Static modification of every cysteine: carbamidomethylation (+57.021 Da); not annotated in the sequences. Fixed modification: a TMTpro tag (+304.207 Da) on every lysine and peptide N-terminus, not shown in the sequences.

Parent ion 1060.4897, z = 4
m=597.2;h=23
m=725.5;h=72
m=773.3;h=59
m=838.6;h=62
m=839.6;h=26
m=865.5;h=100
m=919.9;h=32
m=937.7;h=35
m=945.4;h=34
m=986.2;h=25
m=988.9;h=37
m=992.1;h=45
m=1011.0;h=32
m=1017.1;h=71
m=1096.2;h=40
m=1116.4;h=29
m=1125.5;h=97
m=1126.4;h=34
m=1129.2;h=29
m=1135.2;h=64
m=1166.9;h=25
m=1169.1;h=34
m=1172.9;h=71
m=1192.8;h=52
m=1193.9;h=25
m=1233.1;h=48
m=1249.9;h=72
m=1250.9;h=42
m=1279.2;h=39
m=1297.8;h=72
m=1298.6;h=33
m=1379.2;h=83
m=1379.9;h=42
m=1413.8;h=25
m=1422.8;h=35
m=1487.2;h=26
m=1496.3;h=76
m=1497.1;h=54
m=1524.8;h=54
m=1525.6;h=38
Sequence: GSWEQDFGHPVSQESSWSQEYSFGPSAVLGDFGSSR (prob. 0.90)
Mods: only the fixed ones
Elemental formula: C182[13C]7H265N47[15N]2O63
Theoretical neutral mass: 4237.9214 Da
Mass error: +1.9 ppm
Bonds covered: 8 of 35
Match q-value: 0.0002
Taxon: Homo sapiens
Labelled peaks:
y7: 725.5
y8: 838.6
y9: 937.7
y12: 1192.8
y12++: 597.2
y13: 1249.9
b11++: 773.3
b14++: 945.4
b15++: 988.9
b17-H2O++ or y31+++: 1116.4
y8 isotope: 839.6
y12 isotope: 1193.9
y13 isotope: 1250.9

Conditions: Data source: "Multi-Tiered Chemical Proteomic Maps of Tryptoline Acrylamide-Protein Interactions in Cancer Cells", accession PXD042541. Species of origin: Homo sapiens. Sample details: strain: Ramos; material: cells. Digestion protease: trypsin. Precursor fragmentation: CID. The fragment scans are low resolution (about ±0.5 m/z).